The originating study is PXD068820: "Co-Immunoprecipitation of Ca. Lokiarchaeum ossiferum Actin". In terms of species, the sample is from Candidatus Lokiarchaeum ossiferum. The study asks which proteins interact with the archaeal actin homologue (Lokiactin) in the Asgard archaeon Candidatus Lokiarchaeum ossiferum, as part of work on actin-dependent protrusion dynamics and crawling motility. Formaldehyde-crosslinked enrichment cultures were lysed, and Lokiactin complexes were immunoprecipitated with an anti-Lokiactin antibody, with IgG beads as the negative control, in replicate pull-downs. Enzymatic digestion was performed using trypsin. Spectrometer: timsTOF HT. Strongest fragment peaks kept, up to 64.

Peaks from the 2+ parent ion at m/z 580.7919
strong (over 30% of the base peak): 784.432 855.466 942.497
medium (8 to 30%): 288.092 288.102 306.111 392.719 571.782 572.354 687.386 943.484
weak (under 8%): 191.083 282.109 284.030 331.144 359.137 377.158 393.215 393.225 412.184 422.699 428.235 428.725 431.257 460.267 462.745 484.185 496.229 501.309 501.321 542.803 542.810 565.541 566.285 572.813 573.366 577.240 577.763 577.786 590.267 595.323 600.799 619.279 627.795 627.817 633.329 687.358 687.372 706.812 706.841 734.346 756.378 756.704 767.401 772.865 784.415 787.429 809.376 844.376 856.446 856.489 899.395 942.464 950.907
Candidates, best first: {"SMSAPDAQVVR": "99%"}
PTMs: none | Calculated mass: 1159.5656 Da | Mass error: +3.2 ppm | Intensity explained: 63% | Backbone bonds with an ion: 6 of 10 | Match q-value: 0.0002 | From protein: Potassium-transporting ATPase ATP-binding subunit (NEF87_001576, A0ABY6HPD0) | Neutral mass: 1159.569 Da | Residues the ladder does not order: S1-M2, Q8-R11
Interpreted peaks: a2 = 191.083 | b3-H2O = 288.102 | b3 = 306.111 | b4-H2O = 359.137 | y7^2 = 392.719 | int PDAQ = 412.184 | y8^2 = 428.235 | y9-H2O^2 = 462.745 | y4 = 501.309 | p-H2O^2 = 571.782 | y5 = 572.354 | y6 = 687.372 | y7-NH3 = 767.401 | y7 = 784.432 | y8 = 855.466 | y9 = 942.497